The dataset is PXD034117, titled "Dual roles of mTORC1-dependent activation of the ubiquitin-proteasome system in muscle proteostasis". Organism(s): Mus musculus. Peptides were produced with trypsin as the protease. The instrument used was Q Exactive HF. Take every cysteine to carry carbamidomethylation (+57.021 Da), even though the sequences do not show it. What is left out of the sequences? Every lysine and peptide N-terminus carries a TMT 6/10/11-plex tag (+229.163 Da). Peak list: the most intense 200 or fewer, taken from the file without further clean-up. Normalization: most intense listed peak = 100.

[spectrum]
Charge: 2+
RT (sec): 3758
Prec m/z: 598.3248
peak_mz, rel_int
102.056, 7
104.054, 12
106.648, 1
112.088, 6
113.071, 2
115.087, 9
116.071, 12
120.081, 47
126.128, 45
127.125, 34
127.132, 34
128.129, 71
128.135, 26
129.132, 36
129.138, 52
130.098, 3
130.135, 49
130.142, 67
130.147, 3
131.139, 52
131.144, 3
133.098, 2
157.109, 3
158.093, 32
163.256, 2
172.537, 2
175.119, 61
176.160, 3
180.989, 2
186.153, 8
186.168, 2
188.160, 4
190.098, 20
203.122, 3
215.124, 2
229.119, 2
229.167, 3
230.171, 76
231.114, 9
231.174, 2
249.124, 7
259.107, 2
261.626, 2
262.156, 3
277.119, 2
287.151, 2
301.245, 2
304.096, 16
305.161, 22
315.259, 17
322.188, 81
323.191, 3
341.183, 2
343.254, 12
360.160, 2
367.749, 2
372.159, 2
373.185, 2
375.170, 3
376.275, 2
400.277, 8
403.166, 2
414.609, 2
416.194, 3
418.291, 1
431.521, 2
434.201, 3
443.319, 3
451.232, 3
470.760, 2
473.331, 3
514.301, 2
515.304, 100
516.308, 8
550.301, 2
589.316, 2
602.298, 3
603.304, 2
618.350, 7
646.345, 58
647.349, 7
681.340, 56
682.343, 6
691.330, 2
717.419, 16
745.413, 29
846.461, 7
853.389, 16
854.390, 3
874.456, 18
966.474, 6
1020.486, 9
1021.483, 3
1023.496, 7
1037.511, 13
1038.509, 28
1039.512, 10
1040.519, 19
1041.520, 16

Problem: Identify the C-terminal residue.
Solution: Arginine (R).

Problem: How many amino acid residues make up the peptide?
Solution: 8 residues long.

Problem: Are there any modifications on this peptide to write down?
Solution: None.

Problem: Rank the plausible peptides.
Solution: {"IGDMVEFR": 0.99}

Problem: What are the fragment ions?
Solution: 102.056 Imm-E | 104.054 Imm-M | 112.088 Imm-R-NH3 | 120.081 Imm-F | 126.128 reporter ion | 127.125 reporter ion | 127.132 reporter ion | 128.129 reporter ion | 128.135 reporter ion | 129.132 reporter ion | 129.138 reporter ion | 130.135 reporter ion | 130.142 reporter ion | 130.147 reporter ion | 131.139 reporter ion | 131.144 reporter ion | 157.109 y1-H2O | 158.093 y1-NH3 | 175.119 y1 | 203.122 int. MV-CO | 229.119 int. VE | 230.171 tag ion | 231.114 int. MV | 231.174 tag ion iso1 | 249.124 int. EF-CO | 259.107 int. EF-H2O | 277.119 int. EF | 304.096 int. GDM | 305.161 y2-NH3 | 315.259 a1 | 322.188 y2 | 323.191 y2 iso1 | 343.254 b1 | 360.160 int. MVE | 400.277 b2 | 403.166 int. GDMV | 434.201 y3-NH3 | 451.232 y3 | 515.304 b3 | 516.308 b3 iso1 | 550.301 y4 | 589.316 precursor-H2O++ | 618.350 a4 | 646.345 b4 | 647.349 b4 iso1 | 681.340 y5 | 682.343 y5 iso1 | 717.419 a5 | 745.413 b5 | 846.461 a6 | 853.389 y7 | 854.390 y7 iso1 | 874.456 b6

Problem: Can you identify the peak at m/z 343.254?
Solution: That's b1 at m/z 343.254, in other words the first residue (I), charge 1+.